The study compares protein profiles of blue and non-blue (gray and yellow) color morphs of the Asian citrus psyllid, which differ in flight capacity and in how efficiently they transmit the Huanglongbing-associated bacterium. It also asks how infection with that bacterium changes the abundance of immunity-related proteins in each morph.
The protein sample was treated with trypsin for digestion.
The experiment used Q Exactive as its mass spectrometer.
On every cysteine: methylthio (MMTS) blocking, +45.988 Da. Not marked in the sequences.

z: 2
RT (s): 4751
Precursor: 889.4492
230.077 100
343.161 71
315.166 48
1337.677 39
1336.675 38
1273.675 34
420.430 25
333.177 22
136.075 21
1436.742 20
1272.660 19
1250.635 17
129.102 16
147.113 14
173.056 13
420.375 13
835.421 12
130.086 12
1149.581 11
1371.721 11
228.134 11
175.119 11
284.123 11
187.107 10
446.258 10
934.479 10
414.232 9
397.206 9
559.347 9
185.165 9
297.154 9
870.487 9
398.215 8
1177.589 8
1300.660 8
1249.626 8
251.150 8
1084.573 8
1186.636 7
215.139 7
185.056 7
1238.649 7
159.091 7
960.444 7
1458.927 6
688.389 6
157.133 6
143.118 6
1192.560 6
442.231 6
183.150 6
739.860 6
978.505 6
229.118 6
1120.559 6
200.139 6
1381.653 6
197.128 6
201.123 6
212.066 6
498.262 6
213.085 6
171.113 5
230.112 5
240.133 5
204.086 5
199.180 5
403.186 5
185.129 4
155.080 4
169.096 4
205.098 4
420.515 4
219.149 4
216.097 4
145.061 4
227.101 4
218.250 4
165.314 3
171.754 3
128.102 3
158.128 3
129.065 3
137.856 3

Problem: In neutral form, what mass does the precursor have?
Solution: By the relation M = (m/z − 1.00728) × 2, M is 1776.884 Da.

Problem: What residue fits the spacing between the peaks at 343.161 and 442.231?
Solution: The spacing comes out at 99.070. That corresponds to valine (V), residue mass 99.068.

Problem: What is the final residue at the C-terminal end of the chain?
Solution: K, that is, lysine.

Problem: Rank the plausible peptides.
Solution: DGGLVSTDVVM[Oxidation]ELLGEK
Match confidence: 0.99

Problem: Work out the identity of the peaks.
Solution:
  129.102 y1-H2O+
  130.086 y1-NH3+
  143.118 internal GL-CO
  145.061 a2+
  147.113 y1+
  169.096 internal VS-H2O
  171.113 internal GL
  173.056 b2+
  187.107 internal VS
  212.066 b3-H2O+
  228.134 internal GGL
  230.077 b3+
  315.166 y3-H2O+
  333.177 y3+
  343.161 b4+
  414.232 a5+
  442.231 b5+
  446.258 y4+
  559.347 y5+
  688.389 y6+
  835.421 y7+
  870.487 y8-CH4SO+
  934.479 y8+
  1249.626 y11+
  1272.660 y12-CH4SO+
  1336.675 y12+
  1337.677 y12+ isotope

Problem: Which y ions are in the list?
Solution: y1, y3, y4, y5, y6, y7, y8, y11 and y12.